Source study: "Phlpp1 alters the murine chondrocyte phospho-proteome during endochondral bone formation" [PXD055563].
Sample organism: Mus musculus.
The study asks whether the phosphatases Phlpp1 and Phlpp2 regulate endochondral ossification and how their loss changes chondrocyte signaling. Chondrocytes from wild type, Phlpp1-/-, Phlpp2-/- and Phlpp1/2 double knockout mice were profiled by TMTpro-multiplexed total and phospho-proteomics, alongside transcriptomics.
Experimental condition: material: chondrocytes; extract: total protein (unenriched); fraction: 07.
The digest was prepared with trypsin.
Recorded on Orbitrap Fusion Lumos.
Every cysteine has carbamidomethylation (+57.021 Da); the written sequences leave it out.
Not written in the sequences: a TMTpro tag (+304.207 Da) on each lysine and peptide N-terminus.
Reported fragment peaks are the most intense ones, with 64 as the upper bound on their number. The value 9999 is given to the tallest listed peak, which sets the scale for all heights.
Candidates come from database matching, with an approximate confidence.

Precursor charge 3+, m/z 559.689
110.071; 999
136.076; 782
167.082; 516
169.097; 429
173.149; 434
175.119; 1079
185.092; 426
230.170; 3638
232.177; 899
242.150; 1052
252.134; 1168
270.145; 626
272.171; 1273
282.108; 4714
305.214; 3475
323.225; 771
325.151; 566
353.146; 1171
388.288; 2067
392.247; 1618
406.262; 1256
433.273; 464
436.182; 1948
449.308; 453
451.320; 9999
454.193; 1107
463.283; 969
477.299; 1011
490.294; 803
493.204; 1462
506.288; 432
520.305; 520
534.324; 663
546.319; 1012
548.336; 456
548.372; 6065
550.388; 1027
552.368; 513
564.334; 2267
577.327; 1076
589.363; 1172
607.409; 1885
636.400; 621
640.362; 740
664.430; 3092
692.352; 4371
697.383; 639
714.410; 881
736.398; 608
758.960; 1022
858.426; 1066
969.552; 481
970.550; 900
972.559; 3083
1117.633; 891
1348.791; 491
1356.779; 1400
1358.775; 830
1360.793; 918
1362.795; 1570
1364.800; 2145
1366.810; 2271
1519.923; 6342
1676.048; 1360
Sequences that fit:
* TAYGKPK | confident
Chemical formula: C59[13C]21H132N12[15N]6O19; Theoretical neutral mass: 1676.0443 Da; Explained intensity: 25%; Bond coverage: 6 of 6; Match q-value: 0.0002; Residues the ladder does not order: none
Fragment annotation:
110.071; 999 <unassigned>
136.076; 782 <Y immonium>
167.082; 516 <unassigned>
169.097; 429 <unassigned>
173.149; 434 <unassigned>
175.119; 1079 <unassigned>
185.092; 426 <unassigned>
230.170; 3638 <unassigned>
232.177; 899 <unassigned>
242.150; 1052 <unassigned>
252.134; 1168 <unassigned>
270.145; 626 <unassigned>
272.171; 1273 <unassigned>
282.108; 4714 <unassigned>
305.214; 3475 <intact tag>
323.225; 771 <unassigned>
325.151; 566 <unassigned>
353.146; 1171 <unassigned>
388.288; 2067 <unassigned>
392.247; 1618 <unassigned>
406.262; 1256 <b1>
433.273; 464 <unassigned>
436.182; 1948 <unassigned>
449.308; 453 <a2>
451.320; 9999 <y1>
454.193; 1107 <unassigned>
463.283; 969 <unassigned>
477.299; 1011 <b2>
490.294; 803 <unassigned>
493.204; 1462 <unassigned>
506.288; 432 <unassigned>
520.305; 520 <unassigned>
534.324; 663 <unassigned>
546.319; 1012 <unassigned>
548.336; 456 <unassigned>
548.372; 6065 <y2>
550.388; 1027 <unassigned>
552.368; 513 <unassigned>
564.334; 2267 <unassigned>
577.327; 1076 <unassigned>
589.363; 1172 <unassigned>
607.409; 1885 <unassigned>
636.400; 621 <y6++>
640.362; 740 <b3>
664.430; 3092 <unassigned>
692.352; 4371 <unassigned>
697.383; 639 <b4>
714.410; 881 <unassigned>
736.398; 608 <unassigned>
758.960; 1022 <unassigned>
858.426; 1066 <unassigned>
969.552; 481 <unassigned>
970.550; 900 <unassigned>
972.559; 3083 <unassigned>
1117.633; 891 <unassigned>
1348.791; 491 <unassigned>
1356.779; 1400 <unassigned>
1358.775; 830 <unassigned>
1360.793; 918 <unassigned>
1362.795; 1570 <unassigned>
1364.800; 2145 <unassigned>
1366.810; 2271 <unassigned>
1519.923; 6342 <unassigned>
1676.048; 1360 <unassigned>